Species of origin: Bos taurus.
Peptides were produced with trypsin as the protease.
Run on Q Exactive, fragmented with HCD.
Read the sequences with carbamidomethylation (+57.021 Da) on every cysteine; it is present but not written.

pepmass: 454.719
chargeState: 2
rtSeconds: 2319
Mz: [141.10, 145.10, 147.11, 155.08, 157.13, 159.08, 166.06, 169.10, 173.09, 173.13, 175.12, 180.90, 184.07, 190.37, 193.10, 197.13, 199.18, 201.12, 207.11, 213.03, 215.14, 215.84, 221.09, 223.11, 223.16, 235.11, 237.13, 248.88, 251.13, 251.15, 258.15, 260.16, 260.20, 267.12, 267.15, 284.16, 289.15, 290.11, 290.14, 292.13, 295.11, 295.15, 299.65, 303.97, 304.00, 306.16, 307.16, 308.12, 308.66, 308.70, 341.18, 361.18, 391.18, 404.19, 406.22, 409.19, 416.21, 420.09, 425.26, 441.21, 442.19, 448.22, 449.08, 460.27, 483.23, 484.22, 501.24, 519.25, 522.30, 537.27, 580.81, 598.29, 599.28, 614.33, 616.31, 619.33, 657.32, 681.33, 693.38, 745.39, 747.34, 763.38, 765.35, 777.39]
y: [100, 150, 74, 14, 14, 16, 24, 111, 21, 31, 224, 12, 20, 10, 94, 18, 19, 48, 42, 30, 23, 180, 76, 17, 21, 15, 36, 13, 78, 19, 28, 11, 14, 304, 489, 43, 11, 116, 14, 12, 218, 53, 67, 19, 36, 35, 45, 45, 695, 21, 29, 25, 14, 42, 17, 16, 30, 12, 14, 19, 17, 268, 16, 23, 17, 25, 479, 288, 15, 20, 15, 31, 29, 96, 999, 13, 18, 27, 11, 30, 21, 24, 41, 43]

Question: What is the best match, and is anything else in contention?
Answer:
* MYIPGGDR: 99%

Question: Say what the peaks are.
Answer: 175.12 [y1] | 290.14 [y2] | 404.19 [y4] | 501.24 [y5] | 251.13 [y5^2+] | 614.33 [y6] | 777.39 [y7] | 295.11 [b2] | 483.23 [y5-H2O] | 484.22 [y5-NH3] | 267.12 [a2]

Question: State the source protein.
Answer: Testin (TES, Q2YDE9), residues 206 to 213.

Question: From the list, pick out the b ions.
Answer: b2.

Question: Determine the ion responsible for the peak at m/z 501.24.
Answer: m/z 501.24 represents y5, namely the last 5 residues (PGGDR), charge 1+.

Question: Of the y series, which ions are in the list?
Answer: y1, y2, y4, y5, y6 and y7.